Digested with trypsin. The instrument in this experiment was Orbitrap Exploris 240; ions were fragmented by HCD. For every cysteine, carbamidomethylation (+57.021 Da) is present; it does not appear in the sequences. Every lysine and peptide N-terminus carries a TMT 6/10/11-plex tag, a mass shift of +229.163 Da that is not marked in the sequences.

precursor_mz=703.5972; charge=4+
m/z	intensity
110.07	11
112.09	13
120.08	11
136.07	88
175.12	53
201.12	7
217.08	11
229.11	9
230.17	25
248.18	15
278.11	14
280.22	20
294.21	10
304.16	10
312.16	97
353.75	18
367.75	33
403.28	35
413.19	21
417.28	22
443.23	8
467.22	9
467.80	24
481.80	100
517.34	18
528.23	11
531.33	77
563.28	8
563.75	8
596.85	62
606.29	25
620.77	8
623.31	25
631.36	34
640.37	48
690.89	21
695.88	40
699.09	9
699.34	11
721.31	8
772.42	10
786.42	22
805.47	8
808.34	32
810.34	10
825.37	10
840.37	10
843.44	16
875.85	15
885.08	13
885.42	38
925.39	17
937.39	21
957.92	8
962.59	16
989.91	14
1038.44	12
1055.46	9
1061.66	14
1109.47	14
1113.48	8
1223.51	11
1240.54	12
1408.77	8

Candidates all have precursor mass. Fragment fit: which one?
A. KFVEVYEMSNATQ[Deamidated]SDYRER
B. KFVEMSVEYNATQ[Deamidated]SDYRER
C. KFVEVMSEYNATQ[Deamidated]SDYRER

Result: C, KFVEVMSEYNATQ[Deamidated]SDYRER. The b and y ions that match come to 23 for A, 22 for B and 27 for C.

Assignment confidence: confident
Identified fragments: b4^2 (481.80), y4^2 (312.16), imm Y (136.07), b5^2 (531.33), b6^2 (596.85), y1 (175.12), b7^2 (640.37), b8-H2O^2 (695.88), b7-H2O^2 (631.36), b2^2 (367.75), y6-NH3 (808.34), y4 (623.31), y4-NH3 (606.29), whole tag (230.17), b9^2 (786.42), b3^2 (417.28), y7-NH3 (937.39), y6^2 (413.19), y15^2 (925.39), b10^2 (843.44), b4 (962.59), y14^2 (875.85), int. YN (278.11), b5 (1061.66), y9-NH3 (1109.47), y16^2 (989.91), imm R-NH3 (112.09), y8-NH3 (1038.44), y10 (1240.54), prec-NH3^4 (699.34), y8^2 (528.23), y10-NH3 (1223.51), imm F (120.08), int. SE (217.08), y6 (825.37), y13^2 (810.34), y2 (304.16), b1^2 (294.21), prec-H2O^4 (699.09), int. VE (229.11), y8 (1055.46), y9^2 (563.75), y3-NH3 (443.23), y5-NH3 (721.31), b8 (1408.77), y10^2 (620.77), int. VE-CO (201.12)